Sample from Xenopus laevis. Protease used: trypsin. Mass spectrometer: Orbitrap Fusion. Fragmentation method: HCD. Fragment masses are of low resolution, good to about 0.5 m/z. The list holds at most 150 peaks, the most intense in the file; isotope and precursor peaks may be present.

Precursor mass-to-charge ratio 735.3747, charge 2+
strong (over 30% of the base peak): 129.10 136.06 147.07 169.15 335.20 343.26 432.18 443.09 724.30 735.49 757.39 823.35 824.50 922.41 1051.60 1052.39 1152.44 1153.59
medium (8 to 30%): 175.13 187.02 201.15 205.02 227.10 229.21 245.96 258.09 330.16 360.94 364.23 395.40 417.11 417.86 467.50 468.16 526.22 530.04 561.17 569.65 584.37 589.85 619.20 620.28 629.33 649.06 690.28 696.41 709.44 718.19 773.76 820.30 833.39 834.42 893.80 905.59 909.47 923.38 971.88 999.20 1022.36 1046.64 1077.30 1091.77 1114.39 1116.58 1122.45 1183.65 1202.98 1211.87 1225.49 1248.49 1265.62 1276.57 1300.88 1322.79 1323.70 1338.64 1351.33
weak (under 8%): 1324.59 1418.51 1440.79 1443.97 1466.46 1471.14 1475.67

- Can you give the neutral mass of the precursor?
  The expression (m/z − 1.00728) × 2 evaluates to 1468.735 Da.

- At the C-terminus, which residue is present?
  Arginine, symbol R.

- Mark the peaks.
  175.13 [y1]; 245.96 [y2]; 432.18 [y3]; 561.17 [y4]; 724.30 [y5]; 823.35 [y6]; 922.41 [y7]; 1051.60 [y8]; 526.22 [y8²⁺]; 1152.44 [y9]; 1265.62 [y10]; 205.02 [b2]; 909.47 [b8]; 187.02 [b2-H2O]; 629.33 [b6-H2O]; 136.06 [imm(Y)]; 824.50 [y6 M+1]; 923.38 [y7 M+1]; 1153.59 [y9 M+1]

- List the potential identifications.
  FGLTEVVYEWAR
Assignment confidence: almost certain, 99%
Alternative assignments: none found